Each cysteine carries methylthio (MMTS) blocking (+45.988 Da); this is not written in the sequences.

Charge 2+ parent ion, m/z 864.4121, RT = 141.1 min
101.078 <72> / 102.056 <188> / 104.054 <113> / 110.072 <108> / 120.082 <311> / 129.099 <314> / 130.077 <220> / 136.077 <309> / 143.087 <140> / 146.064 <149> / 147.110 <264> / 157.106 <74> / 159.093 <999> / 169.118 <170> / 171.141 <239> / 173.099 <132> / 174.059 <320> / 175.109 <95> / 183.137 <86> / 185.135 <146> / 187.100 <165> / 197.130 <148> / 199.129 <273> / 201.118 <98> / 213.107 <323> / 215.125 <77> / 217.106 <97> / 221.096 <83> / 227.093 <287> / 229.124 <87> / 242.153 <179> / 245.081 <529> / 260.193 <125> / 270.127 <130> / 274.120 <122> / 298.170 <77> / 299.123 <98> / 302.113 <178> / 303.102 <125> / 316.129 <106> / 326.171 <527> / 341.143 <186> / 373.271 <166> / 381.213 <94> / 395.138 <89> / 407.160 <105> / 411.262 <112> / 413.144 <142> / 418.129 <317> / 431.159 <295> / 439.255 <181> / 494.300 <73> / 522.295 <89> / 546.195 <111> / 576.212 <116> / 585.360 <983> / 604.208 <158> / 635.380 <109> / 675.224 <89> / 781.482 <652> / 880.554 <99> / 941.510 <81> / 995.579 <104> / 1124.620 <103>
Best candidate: [+42.0106]-MEDWEDVPVPDLLK (secure)
Formula: C78H118N16O26S
Theoretical neutral mass: 1726.8124 Da
Backbone bonds with an ion: 9 of 13
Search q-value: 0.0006
From protein: Eukaryotic translation initiation factor 3 subunit J (KY290_014611, A0ABQ7VQS1)
Measured neutral mass: 1726.810 Da
Order taken from the database: P8-V9, P10-L13
Peak labels: 102.056 is immonium E, 104.054 is immonium M, 146.064 is a1, 147.110 is y1, 159.093 is immonium W, 174.059 is b1, 303.102 is b2, 326.171 is int(PDL), 413.144 is int(EDW-H2O), 418.129 is b3, 431.159 is int(EDW), 439.255 is int(PDLL), 522.295 is int(PVPDL), 576.212 is a4, 585.360 is y5, 604.208 is b4, 635.380 is int(PVPDLL), 781.482 is y7, 880.554 is y8, 995.579 is y9, 1124.620 is y10

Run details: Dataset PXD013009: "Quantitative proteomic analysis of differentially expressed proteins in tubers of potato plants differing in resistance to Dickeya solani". The sample under study is from Solanum tuberosum. Sample conditions: material: tuber tissue. The protease used was trypsin. These spectra were measured on Q Exactive.